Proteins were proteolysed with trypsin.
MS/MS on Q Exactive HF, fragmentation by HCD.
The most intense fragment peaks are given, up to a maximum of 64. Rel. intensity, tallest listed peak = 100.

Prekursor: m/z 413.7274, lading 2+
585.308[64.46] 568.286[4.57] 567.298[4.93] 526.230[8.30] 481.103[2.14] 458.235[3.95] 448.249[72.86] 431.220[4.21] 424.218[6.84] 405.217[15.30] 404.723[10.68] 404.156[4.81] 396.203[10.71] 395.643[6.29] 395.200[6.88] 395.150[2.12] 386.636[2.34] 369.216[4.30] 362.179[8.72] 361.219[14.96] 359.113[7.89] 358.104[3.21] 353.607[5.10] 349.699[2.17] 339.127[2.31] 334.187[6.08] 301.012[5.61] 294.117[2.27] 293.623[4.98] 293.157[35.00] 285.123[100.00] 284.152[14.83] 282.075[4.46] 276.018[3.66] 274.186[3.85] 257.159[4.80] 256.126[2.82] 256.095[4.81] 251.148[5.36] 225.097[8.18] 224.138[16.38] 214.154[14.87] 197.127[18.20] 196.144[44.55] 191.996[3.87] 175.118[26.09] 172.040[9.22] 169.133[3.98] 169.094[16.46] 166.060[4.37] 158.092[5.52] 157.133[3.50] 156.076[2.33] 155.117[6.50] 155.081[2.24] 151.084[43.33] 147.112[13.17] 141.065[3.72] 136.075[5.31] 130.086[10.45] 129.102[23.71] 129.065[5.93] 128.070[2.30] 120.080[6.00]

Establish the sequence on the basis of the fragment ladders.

With m/z 413.7274 and charge 2+, the precursor has a neutral mass of 825.440 Da.

From a start of water plus a proton (19.018), the y ions read from the C-terminal end:
y1 175.118: +156.100 = R
y2 274.186: +99.068 = V
y3 361.219: +87.033 = S
y4 448.249: +87.030 = S
y5 585.308: +137.059 = H
What remains between the final y ion and the whole peptide (MH+)? 241.14 = possibly L/I + Q (order not shown)

What the steps support is <gap 241.14>HSSVR; they leave the rest open.

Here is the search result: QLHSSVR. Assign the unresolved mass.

QL weighs 241.143, for the gap of 241.14.
The whole peptide comes to 825.446 Da, against 825.440 measured.

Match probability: 0.99
Annotated peaks: 175.118 = y1, 274.186 = y2, 361.219 = y3, 448.249 = y4, 585.308 = y5, 293.157 = y5^2, 349.699 = y6^2, 158.092 = y1-NH3, 257.159 = y2-NH3, 431.220 = y4-NH3, 567.298 = y5-H2O, 568.286 = y5-NH3, 284.152 = y5-H2O^2, 224.138 = b2-H2O, 362.179 = b3-NH3, 214.154 = a2, 404.723 = p-H2O^2, 405.217 = p-NH3^2, 225.097 = int. HS, 251.148 = int. LH